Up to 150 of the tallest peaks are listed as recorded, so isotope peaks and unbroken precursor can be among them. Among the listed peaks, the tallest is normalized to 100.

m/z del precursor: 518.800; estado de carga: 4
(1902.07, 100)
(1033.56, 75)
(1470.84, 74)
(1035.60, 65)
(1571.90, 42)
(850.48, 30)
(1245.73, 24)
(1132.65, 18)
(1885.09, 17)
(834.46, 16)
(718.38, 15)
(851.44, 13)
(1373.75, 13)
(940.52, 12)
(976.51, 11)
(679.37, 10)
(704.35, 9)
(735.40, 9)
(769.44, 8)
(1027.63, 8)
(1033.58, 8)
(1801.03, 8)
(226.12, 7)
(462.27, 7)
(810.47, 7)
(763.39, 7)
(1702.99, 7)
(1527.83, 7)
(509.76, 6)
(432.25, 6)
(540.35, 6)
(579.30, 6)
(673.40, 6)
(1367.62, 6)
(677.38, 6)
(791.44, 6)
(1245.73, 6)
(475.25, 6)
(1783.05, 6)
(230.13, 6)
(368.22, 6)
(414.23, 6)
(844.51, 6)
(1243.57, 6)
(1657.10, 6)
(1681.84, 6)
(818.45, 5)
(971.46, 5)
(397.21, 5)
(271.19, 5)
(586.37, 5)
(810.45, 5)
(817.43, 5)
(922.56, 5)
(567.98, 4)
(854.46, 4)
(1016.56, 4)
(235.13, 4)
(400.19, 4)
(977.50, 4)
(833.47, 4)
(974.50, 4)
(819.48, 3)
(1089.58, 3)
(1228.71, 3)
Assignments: 735.40 y6 | 834.46 y7 +V | 1033.56 y10 +GAA | 1132.65 y11 +V | 1245.73 y12 +L | 1373.75 y13 +Q | 1470.84 y14 +P | 1571.90 y15 +T | 850.48 y16^2 +K | 1902.07 y18 +TT | 414.23 b8^2 | 1801.03 b18 | 718.38 y6-NH3 | 817.43 y7-NH3 | 1228.71 y12-NH3 | 1783.05 y17-H2O | 810.45 b8-NH3 | 922.56 b9-H2O | 462.27 b9-NH3^2 | 940.52 b19-H2O^2 | 432.25 int TTKT
Peptide call: AVTTKTPQLVGAAVGYSRPR - 90%
Molecular formula: C91H154N28O27
Theoretical neutral mass: 2071.1538 Da
Explained intensity: 59%
Backbone bonds with an ion: 11 of 19
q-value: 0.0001
Precursor neutral mass: 2071.171 Da
Order taken from the database: A1-V2, G11-A13, G15-R18, P19-R20

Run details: The biological source of the sample is Xenopus laevis. The sample: material: chromatin immunoprecipitate from sperm nuclei replicated in egg extract; extract: formaldehyde cross-linked chromatin immunoprecipitation, in-gel tryptic digest. The protease here was trypsin. The instrument used was TripleTOF 4600.